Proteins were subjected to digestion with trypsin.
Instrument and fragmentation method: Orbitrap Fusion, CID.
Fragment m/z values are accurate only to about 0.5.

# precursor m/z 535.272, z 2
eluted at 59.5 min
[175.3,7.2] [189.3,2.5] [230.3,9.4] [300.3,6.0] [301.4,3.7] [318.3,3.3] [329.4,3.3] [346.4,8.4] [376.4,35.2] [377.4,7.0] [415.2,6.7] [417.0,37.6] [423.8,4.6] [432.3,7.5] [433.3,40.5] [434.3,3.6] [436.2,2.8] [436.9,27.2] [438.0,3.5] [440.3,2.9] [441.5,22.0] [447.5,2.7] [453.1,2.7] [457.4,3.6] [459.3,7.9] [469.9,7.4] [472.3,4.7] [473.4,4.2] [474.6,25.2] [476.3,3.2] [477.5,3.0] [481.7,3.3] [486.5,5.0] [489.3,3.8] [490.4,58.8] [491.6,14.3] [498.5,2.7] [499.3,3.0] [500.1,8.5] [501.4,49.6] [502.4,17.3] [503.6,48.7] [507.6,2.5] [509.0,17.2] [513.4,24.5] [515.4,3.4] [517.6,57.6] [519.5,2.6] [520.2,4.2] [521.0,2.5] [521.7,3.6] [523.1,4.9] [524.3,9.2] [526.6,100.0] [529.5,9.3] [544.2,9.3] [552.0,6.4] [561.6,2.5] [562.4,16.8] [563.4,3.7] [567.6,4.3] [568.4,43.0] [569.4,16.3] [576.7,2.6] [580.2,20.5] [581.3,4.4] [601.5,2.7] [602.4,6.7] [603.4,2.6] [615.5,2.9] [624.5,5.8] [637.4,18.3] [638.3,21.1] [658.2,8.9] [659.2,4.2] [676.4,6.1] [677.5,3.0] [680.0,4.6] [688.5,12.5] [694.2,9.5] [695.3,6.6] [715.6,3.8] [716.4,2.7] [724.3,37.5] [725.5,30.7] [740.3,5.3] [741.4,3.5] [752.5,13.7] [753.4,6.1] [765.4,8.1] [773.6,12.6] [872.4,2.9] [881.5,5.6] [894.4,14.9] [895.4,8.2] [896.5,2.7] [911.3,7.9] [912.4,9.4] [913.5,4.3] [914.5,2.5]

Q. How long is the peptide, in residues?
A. 7 residues long.

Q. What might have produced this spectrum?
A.
  STEDFNK(tmt) (99%)

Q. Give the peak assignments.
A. 376.4 y1 +K(tmt), 490.4 y2 +N, 637.4 y3 +F, 752.5 y4 +D, 881.5 y5 +E, 441.5 y5 2+, 189.3 b2 +ST, 318.3 b3 +E, 433.3 b4 +D, 580.2 b5 +F, 694.2 b6 +N, 300.3 b3-H2O, 415.2 b4-H2O, 562.4 b5-H2O, 676.4 b6-H2O, 526.6 precursor-H2O 2+, 377.4 y1 13C, 434.3 b4 13C, 491.6 y2 13C, 563.4 b5-H2O 13C, 581.3 b5 13C, 677.5 b6-H2O 13C, 753.4 y4 13C

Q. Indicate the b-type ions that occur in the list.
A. b2, b3, b4, b5 and b6.

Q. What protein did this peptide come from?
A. Fibrillin-1 (Fbn1, Q61554), residues 381 to 387.

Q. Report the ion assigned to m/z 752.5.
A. m/z 752.5: y4, the last 4 residues (DFNK), charge 1+.

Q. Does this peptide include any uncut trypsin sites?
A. Zero.